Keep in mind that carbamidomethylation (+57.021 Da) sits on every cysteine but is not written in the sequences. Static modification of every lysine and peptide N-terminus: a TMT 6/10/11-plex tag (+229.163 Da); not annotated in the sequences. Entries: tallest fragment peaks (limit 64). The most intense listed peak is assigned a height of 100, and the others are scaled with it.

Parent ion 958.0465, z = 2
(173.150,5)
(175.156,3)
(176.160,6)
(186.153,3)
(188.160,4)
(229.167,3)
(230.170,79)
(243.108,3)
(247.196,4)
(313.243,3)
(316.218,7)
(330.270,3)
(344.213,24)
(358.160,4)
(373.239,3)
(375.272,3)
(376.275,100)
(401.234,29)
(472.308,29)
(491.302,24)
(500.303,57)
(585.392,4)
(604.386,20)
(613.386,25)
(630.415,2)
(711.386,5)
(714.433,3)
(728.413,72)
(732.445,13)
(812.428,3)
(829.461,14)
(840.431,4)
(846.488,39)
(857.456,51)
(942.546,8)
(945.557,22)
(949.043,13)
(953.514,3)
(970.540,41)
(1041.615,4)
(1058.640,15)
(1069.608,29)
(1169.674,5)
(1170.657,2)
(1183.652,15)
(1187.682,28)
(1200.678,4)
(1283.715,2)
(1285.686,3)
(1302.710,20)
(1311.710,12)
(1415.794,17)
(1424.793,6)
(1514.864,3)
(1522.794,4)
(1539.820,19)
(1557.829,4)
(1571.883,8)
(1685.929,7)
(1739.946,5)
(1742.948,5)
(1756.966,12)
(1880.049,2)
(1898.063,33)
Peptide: NGVIDELVNQLDK
Estimated probability: 99%
Elemental formula: C78[13C]8H145N19[15N]2O27
Error: -2.3 ppm
Neutral mass: 1914.078 Da
Order taken from the database: none
Fragment matches:
(173.150,5) <none>
(175.156,3) <none>
(176.160,6) <none>
(186.153,3) <none>
(188.160,4) <none>
(229.167,3) <none>
(230.170,79) <whole tag>
(243.108,3) <internal NQ>
(247.196,4) <none>
(313.243,3) <none>
(316.218,7) <a1>
(330.270,3) <none>
(344.213,24) <b1>
(358.160,4) <internal IDE>
(373.239,3) <a2>
(375.272,3) <none>
(376.275,100) <y1>
(401.234,29) <b2>
(472.308,29) <a3>
(491.302,24) <y2>
(500.303,57) <b3>
(585.392,4) <a4>
(604.386,20) <y3>
(613.386,25) <b4>
(630.415,2) <none>
(711.386,5) <b5-NH3>
(714.433,3) <y4-H2O>
(728.413,72) <b5>
(732.445,13) <y4>
(812.428,3) <none>
(829.461,14) <y5-NH3>
(840.431,4) <b6-NH3>
(846.488,39) <y5>
(857.456,51) <b6>
(942.546,8) <a7>
(945.557,22) <y6>
(949.043,13) <parent-H2O^2+>
(953.514,3) <b7-NH3>
(970.540,41) <b7>
(1041.615,4) <y7-NH3>
(1058.640,15) <y7>
(1069.608,29) <b8>
(1169.674,5) <y8-H2O>
(1170.657,2) <y8-NH3>
(1183.652,15) <b9>
(1187.682,28) <y8>
(1200.678,4) <none>
(1283.715,2) <a10>
(1285.686,3) <y9-NH3>
(1302.710,20) <y9>
(1311.710,12) <b10>
(1415.794,17) <y10>
(1424.793,6) <b11>
(1514.864,3) <y11>
(1522.794,4) <b12-NH3>
(1539.820,19) <b12>
(1557.829,4) <none>
(1571.883,8) <y12>
(1685.929,7) <none>
(1739.946,5) <none>
(1742.948,5) <none>
(1756.966,12) <none>
(1880.049,2) <none>
(1898.063,33) <none>

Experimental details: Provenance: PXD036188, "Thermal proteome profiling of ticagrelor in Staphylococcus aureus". Biological source: Staphylococcus aureus. Sample conditions: tmt mix: ticagrelor doses and temperatures (2D thermal proteome profiling). Protein cleavage by trypsin. Acquisition was done on Q Exactive.